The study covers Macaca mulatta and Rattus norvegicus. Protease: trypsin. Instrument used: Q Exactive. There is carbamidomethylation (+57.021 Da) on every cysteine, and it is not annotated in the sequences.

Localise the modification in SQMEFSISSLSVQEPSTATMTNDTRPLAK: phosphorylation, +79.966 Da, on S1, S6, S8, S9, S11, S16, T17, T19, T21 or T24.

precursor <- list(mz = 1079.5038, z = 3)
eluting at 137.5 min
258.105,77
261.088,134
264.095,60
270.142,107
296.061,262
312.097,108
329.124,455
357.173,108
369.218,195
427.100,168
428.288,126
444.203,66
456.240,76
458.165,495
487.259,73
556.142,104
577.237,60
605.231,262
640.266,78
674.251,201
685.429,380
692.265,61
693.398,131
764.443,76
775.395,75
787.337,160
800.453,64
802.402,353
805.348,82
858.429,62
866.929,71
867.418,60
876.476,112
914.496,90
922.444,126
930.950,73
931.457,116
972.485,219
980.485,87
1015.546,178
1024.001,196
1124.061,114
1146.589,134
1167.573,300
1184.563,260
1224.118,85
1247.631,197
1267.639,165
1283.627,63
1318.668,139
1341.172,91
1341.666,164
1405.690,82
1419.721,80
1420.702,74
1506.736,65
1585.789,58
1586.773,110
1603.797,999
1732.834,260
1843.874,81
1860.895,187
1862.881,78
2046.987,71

ion(s): b2 at 296.061, b3 at 427.100 and y24 2+ at 1267.639 | fits: S1 | does not fit: S6. b2 at 296.061, b3 at 427.100 and y22 2+ at 1167.573 can be matched with the modification on S1, but not with it on S8. S1, not S9, is consistent with b2 at 296.061, b3 at 427.100 and y22 2+ at 1167.573. Result: site S1, S[Phospho]QMEFSISSLSVQEPSTATMTNDTRPLAK.

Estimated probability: 0.99
Assignments: 258.105 -> int QE | 261.088 -> int ME | 296.061 -> b2 | 329.124 -> b3-H3PO4 | 357.173 -> int VQE | 427.100 -> b3 | 428.288 -> y4 | 444.203 -> int SVQE | 458.165 -> b4-H3PO4 | 556.142 -> b4 | 605.231 -> b5-H3PO4 | 685.429 -> y6 | 692.265 -> b6-H3PO4 | 800.453 -> y7 | 802.402 -> y15 2+ | 805.348 -> b7-H3PO4 | 866.929 -> y16 2+ | 914.496 -> y8 | 922.444 -> y17-NH3 2+ | 930.950 -> y17 2+ | 931.457 -> y17 2+ M+1 | 980.485 -> y18 2+ | 1015.546 -> y9 | 1024.001 -> y19 2+ | 1124.061 -> y21 2+ | 1146.589 -> y10 | 1167.573 -> y22 2+ | 1224.118 -> y23 2+ | 1247.631 -> y11 | 1267.639 -> y24 2+ | 1318.668 -> y12 | 1341.172 -> y25 2+ | 1341.666 -> y25 2+ M+1 | 1405.690 -> y26 2+ | 1419.721 -> y13 | 1506.736 -> y14 | 1585.789 -> y15-H2O | 1586.773 -> y15-NH3 | 1603.797 -> y15 | 1732.834 -> y16 | 1843.874 -> y17-NH3 | 1860.895 -> y17 | 2046.987 -> y19